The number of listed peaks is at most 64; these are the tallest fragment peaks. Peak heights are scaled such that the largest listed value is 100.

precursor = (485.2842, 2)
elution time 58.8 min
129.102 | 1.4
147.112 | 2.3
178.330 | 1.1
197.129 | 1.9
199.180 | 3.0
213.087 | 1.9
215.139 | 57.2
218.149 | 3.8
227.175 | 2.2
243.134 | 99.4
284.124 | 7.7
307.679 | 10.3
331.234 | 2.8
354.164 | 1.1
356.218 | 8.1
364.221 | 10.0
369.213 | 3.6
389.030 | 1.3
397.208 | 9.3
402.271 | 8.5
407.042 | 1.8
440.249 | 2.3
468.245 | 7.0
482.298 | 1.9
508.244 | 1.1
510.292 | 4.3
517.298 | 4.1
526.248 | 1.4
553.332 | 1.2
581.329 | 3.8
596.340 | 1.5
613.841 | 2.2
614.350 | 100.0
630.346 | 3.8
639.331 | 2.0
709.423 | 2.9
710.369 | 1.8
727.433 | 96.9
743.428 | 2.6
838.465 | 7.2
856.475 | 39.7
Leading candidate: IELPDALAK (99%)
Elemental formula: C44H76N10O14
Labelled peaks: 147.112 -> y(1), 218.149 -> y(2), 331.234 -> y(3), 402.271 -> y(4), 517.298 -> y(5), 614.350 -> y(6), 307.679 -> y(6)(2+), 727.433 -> y(7), 364.221 -> y(7)(2+), 856.475 -> y(8), 243.134 -> b(2), 356.218 -> b(3), 639.331 -> b(6), 129.102 -> y(1)-H2O, 596.340 -> y(6)-H2O, 709.423 -> y(7)-H2O, 838.465 -> y(8)-H2O, 215.139 -> a(2), 213.087 -> internal-PD, 284.124 -> internal-PDA, 397.208 -> internal-LPDA, 468.245 -> internal-PDALA

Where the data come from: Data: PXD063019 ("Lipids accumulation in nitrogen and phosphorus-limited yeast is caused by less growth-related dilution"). Organisms in this study: Yarrowia lipolytica and Rhodotorula toruloides. Sample details: strain: IFO0880; material: cells; method: label-free data-dependent acquisition, Orbitrap Fusion Lumos. Proteins were digested with trypsin. MS/MS fragmentation: HCD.